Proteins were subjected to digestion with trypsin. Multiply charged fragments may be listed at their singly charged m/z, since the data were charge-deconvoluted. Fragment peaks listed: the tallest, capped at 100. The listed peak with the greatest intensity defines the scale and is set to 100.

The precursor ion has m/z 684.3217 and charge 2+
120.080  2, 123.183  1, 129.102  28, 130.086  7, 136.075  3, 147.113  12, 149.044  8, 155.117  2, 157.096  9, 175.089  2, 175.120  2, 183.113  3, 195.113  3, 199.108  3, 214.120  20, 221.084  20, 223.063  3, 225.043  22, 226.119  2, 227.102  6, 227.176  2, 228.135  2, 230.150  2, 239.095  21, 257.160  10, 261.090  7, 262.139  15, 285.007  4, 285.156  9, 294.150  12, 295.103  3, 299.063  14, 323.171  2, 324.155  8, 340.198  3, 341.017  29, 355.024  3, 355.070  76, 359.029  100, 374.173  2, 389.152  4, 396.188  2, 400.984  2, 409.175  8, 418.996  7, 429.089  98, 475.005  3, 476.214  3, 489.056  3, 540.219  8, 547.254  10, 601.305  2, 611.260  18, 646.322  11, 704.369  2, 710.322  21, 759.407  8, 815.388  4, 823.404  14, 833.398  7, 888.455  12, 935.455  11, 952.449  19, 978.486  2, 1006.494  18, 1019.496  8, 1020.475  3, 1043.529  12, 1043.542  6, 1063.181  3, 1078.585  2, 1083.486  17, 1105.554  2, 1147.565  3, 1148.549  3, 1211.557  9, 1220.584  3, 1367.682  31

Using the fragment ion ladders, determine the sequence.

The uncharged mass of the precursor at m/z 684.3217 (2+) is 1366.629 Da.

y series, read from the C-terminus, starting from water plus a proton (19.018):
y1 147.113: +128.095 = K
y2 294.150: +147.037 = M(+15.99)
y3 409.175: +115.025 = D
y4 540.219: +131.044 = M
y5 611.260: +71.041 = A
y6 710.322: +99.062 = V
y7 823.404: +113.082 = L/I
y8 952.449: +129.045 = E
y9 1083.486: +131.037 = M
y? 1211.557: +128.071 = a gap, perhaps Q, or A + G
Remainder from the last y ion to MH+: 156.08 = a gap, perhaps G + V

b series, read from the N-terminus, beginning at a proton (1.007):
b? 157.096: +156.089 = a gap, perhaps R, or G + V
b? 214.120: +57.024 = G
b? 285.156: +71.036 = A

Together the steps give [156.089]GAMELVAMDM(ox)K, with each open stretch written as its mass. L stands for leucine or isoleucine, which have the same mass.

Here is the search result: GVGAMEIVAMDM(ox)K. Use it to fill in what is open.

Gap 156.089 -> GV (156.090)
Total: 1366.629 Da calculated, 1366.629 Da from the precursor.

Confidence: 99%
Fragment matches: 147.113 is y1, 294.150 is y2, 409.175 is y3, 540.219 is y4, 611.260 is y5, 710.322 is y6, 823.404 is y7, 952.449 is y8, 1083.486 is y9, 1211.557 is y11, 157.096 is b2, 214.120 is b3, 285.156 is b4, 130.086 is y1-NH3, 230.150 is y2-CH4SO, 547.254 is y5-CH4SO, 646.322 is y6-CH4SO, 759.407 is y7-CH4SO, 888.455 is y8-CH4SO, 1019.496 is y9-CH4SO, 129.102 is a2, 257.160 is a4, 228.135 is internal-VGA, 374.173 is internal-MEI, 389.152 is internal-GAME